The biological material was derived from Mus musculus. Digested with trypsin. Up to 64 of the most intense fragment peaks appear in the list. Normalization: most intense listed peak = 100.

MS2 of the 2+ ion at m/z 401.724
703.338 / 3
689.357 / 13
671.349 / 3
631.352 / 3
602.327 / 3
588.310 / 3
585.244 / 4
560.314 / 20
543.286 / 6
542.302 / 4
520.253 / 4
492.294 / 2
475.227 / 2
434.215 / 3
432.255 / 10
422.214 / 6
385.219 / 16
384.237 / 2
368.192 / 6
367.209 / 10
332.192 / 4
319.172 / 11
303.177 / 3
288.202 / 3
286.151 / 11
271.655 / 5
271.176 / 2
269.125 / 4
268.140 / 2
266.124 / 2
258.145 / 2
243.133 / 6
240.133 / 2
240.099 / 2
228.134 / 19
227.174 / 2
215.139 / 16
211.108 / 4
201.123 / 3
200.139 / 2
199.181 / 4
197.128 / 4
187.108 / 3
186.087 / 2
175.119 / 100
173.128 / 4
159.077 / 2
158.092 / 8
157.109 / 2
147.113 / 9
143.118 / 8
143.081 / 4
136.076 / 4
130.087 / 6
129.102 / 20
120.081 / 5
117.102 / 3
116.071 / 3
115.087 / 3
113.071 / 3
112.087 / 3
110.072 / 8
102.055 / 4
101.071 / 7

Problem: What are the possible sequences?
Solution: LEQLGSR (prob. 0.98)

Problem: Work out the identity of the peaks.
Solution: 175.119 is y1; 319.172 is y3; 432.255 is y4; 560.314 is y5; 689.357 is y6; 243.133 is b2; 157.109 is y1-H2O; 158.092 is y1-NH3; 542.302 is y5-H2O; 543.286 is y5-NH3; 271.655 is y5-H2O++; 671.349 is y6-H2O; 215.139 is a2; 240.133 is int. LGS-H2O; 258.145 is int. LGS; 101.071 is immonium Q; 102.055 is immonium E; 112.087 is immonium R-NH3

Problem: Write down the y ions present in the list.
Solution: y1, y3, y4, y5 and y6.

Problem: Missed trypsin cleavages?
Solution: Missed cleavages: none.

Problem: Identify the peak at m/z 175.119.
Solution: m/z: 175.119 | Ion: y1 | Description: the last residue (R), charge 1+

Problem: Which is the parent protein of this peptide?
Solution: Alpha-1,2-mannosyltransferase ALG9 (Alg9, Q8VDI9), residues 30 to 36.